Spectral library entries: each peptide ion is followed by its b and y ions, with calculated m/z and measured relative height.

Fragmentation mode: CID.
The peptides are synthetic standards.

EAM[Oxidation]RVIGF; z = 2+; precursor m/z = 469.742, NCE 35
- 166.09 = 34 "y1"
- 223.11 = 100 "y2"
- 336.19 = 31 "y3"
- 358.69 = 3 "b6++"
- 369.70 = 3 "y6++"
- 387.20 = 12 "b7++"
- 405.22 = 1 "y7++"
- 435.26 = 9 "y4"
- 504.22 = 9 "b4"
- 591.36 = 5 "y5"
- 603.29 = 12 "b5"
- 716.38 = 38 "b6"
- 738.40 = 4 "y6"
- 773.40 = 12 "b7"

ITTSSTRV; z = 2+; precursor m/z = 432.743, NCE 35
- 215.14 = 38 "b2"
- 274.19 = 2 "y2"
- 325.68 = 7 "y6++"
- 374.20 = 4 "b7++"
- 375.24 = 3 "y3"
- 376.20 = 3 "y7++"
- 403.22 = 3 "b4"
- 462.27 = 9 "y4"
- 549.30 = 15 "y5"
- 591.30 = 4 "b6"
- 650.35 = 100 "y6"
- 751.39 = 10 "y7"

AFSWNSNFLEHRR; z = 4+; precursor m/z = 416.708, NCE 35
- 219.11 = 16 "b2"
- 234.64 = 2 "y3++"
- 306.14 = 2 "b3"
- 324.51 = 4 "y7+++"
- 353.52 = 8 "y8+++"
- 355.71 = 10 "y5++"
- 391.54 = 2 "y9+++"
- 429.24 = 18 "y6++"
- 453.56 = 3 "y10+++"
- 482.57 = 100 "y11+++"
- 486.26 = 24 "y7++"
- 529.78 = 17 "y8++"
- 531.60 = 8 "y12+++"
- 586.80 = 13 "y9++"
- 606.27 = 2 "b5"

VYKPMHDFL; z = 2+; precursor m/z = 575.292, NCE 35
- 244.65 = 5 "b4++"
- 263.14 = 21 "b2"
- 279.17 = 10 "y2"
- 378.70 = 12 "b6++"
- 380.18 = 2 "y6++"
- 391.23 = 11 "b3"
- 394.20 = 4 "y3"
- 436.21 = 20 "b7++"
- 444.23 = 76 "y7++"
- 488.29 = 3 "b4"
- 509.74 = 93 "b8++"
- 525.76 = 27 "y8++"
- 531.26 = 28 "y4"
- 619.33 = 7 "b5"
- 662.30 = 2 "y5"
- 756.39 = 34 "b6"
- 759.35 = 100 "y6"
- 871.41 = 20 "b7"
- 887.44 = 48 "y7"
- 1018.48 = 3 "b8"
- 1050.51 = 4 "y8"

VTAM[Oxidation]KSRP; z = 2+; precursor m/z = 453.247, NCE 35
- 201.12 = 8 "b2"
- 244.15 = 2 "y4++"
- 272.16 = 10 "b3"
- 317.67 = 8 "y5++"
- 353.19 = 42 "y6++"
- 359.20 = 24 "y3"
- 395.72 = 100 "b7++"
- 403.71 = 56 "y7++"
- 419.20 = 11 "b4"
- 487.30 = 17 "y4"
- 547.29 = 6 "b5"
- 634.32 = 15 "b6"
- 705.37 = 25 "y6"
- 790.42 = 8 "b7"
- 806.42 = 2 "y7"

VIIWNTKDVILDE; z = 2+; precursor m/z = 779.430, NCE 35
- 263.09 = 15 "y2"
- 326.24 = 6 "b3"
- 376.17 = 27 "y3"
- 485.77 = 1 "b8++"
- 489.26 = 16 "y4"
- 512.32 = 8 "b4"
- 535.31 = 13 "b9++"
- 588.32 = 2 "y5"
- 591.85 = 68 "b10++"
- 616.81 = 2 "y10++"
- 626.37 = 7 "b5"
- 648.39 = 52 "b11++"
- 673.35 = 14 "y11++"
- 703.35 = 3 "y6"
- 705.90 = 42 "b12++"
- 727.41 = 11 "b6"
- 729.90 = 2 "y12++"
- 831.45 = 6 "y7"
- 855.51 = 4 "b7"
- 932.49 = 12 "y8"
- 970.54 = 16 "b8"
- 1046.54 = 17 "y9"
- 1069.60 = 65 "b9"
- 1182.69 = 100 "b10"
- 1232.62 = 14 "y10"
- 1295.77 = 39 "b11"
- 1345.70 = 9 "y11"
- 1410.80 = 2 "b12"

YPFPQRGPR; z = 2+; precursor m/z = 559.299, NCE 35
- 175.12 = 9 "y1"
- 261.12 = 32 "b2"
- 272.17 = 7 "y2"
- 329.19 = 32 "y3"
- 355.71 = 66 "y6++"
- 408.19 = 25 "b3"
- 429.24 = 75 "y7++"
- 472.24 = 5 "b8++"
- 477.77 = 100 "y8++"
- 485.29 = 9 "y4"
- 505.24 = 5 "b4"
- 613.35 = 5 "y5"
- 633.30 = 5 "b5"
- 710.41 = 75 "y6"
- 789.40 = 20 "b6"
- 846.43 = 7 "b7"
- 857.47 = 25 "y7"
- 943.48 = 14 "b8"
- 954.53 = 2 "y8"

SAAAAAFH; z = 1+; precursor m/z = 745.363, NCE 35
- 301.15 = 4 "b4"
- 303.15 = 55 "y2"
- 372.19 = 15 "b5"
- 374.18 = 36 "y3"
- 443.22 = 58 "b6"
- 445.22 = 25 "y4"
- 516.26 = 28 "y5"
- 587.29 = 33 "y6"
- 590.29 = 100 "b7"
- 658.33 = 9 "y7"

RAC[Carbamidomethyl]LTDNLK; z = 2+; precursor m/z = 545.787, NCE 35
- 228.15 = 2 "b2"
- 260.20 = 6 "y2"
- 301.66 = 2 "b5++"
- 359.17 = 1 "b6++"
- 374.24 = 51 "y3"
- 388.18 = 4 "b3"
- 416.19 = 3 "b7++"
- 472.73 = 8 "b8++"
- 489.27 = 4 "y4"
- 501.26 = 16 "b4"
- 590.31 = 4 "y5"
- 602.31 = 14 "b5"
- 703.40 = 1 "y6"
- 717.33 = 100 "b6"
- 831.38 = 58 "b7"
- 863.43 = 2 "y7"
- 934.47 = 4 "y8"
- 944.46 = 70 "b8"

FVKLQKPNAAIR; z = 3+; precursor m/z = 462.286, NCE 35
- 175.12 = 10 "y1"
- 215.64 = 3 "y4++"
- 247.14 = 8 "b2"
- 272.66 = 5 "y5++"
- 288.20 = 4 "y2"
- 308.69 = 1 "b5++"
- 321.19 = 19 "y6++"
- 359.24 = 6 "y3"
- 372.74 = 4 "b6++"
- 375.24 = 42 "b3"
- 385.24 = 17 "y7++"
- 430.28 = 26 "y4"
- 449.27 = 22 "y8++"
- 478.29 = 60 "b8++"
- 488.32 = 15 "b4"
- 505.81 = 47 "y9++"
- 513.81 = 6 "b9++"
- 544.32 = 14 "y5"
- 549.33 = 13 "b10++"
- 569.86 = 100 "y10++"
- 605.87 = 5 "b11++"
- 616.38 = 8 "b5"
- 619.39 = 13 "y11++"
- 641.37 = 31 "y6"
- 744.48 = 5 "b6"
- 769.47 = 6 "y7"
- 897.53 = 1 "y8"

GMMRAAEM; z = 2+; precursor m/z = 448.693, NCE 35
- 150.06 = 29 "y1"
- 189.07 = 8 "b2"
- 279.10 = 36 "y2"
- 320.11 = 4 "b3"
- 350.14 = 5 "y3"
- 354.66 = 5 "y6++"
- 374.17 = 27 "b7++"
- 420.18 = 6 "y7++"
- 421.18 = 12 "y4"
- 476.21 = 7 "b4"
- 547.25 = 7 "b5"
- 577.28 = 9 "y5"
- 618.29 = 59 "b6"
- 708.32 = 32 "y6"
- 747.33 = 100 "b7"

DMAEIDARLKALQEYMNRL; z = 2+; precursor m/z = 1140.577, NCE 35
- 533.29 = 1 "y4"
- 569.29 = 1 "y9++"
- 696.35 = 11 "y5"
- 767.93 = 2 "y12++"
- 803.45 = 86 "y13++"
- 825.39 = 6 "y6"
- 860.96 = 5 "y14++"
- 874.44 = 2 "b15++"
- 902.40 = 4 "b8"
- 917.50 = 13 "y15++"
- 939.96 = 1 "b16++"
- 953.45 = 5 "y7"
- 982.03 = 3 "y16++"
- 996.98 = 2 "b17++"
- 1015.49 = 2 "b9"
- 1017.54 = 14 "y17++"
- 1066.54 = 13 "y8"
- 1075.03 = 38 "b18++"
- 1083.06 = 100 "y18++"
- 1143.58 = 2 "b10"
- 1214.62 = 2 "b11"
- 1265.67 = 5 "y10"
- 1327.70 = 2 "b12"
- 1378.75 = 12 "y11"
- 1455.76 = 2 "b13"
- 1584.81 = 7 "b14"
- 1720.92 = 1 "y14"

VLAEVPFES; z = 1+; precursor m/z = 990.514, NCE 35
- 382.16 = 1 "y3"
- 413.24 = 6 "b4"
- 479.21 = 100 "y4"
- 512.31 = 21 "b5"
- 578.28 = 10 "y5"
- 609.36 = 2 "b6"
- 707.32 = 3 "y6"
- 756.43 = 8 "b7"
- 778.36 = 5 "y7"
- 885.47 = 71 "b8"

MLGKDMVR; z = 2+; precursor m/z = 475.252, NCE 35
- 175.12 = 5 "y1"
- 245.13 = 12 "b2"
- 274.19 = 1 "y2"
- 302.15 = 4 "b3"
- 324.68 = 1 "y5++"
- 353.19 = 36 "y6++"
- 405.23 = 17 "y3"
- 409.73 = 32 "y7++"
- 430.25 = 3 "b4"
- 520.25 = 29 "y4"
- 545.28 = 10 "b5"
- 648.35 = 7 "y5"
- 705.37 = 100 "y6"
- 775.38 = 5 "b7"
- 818.46 = 11 "y7"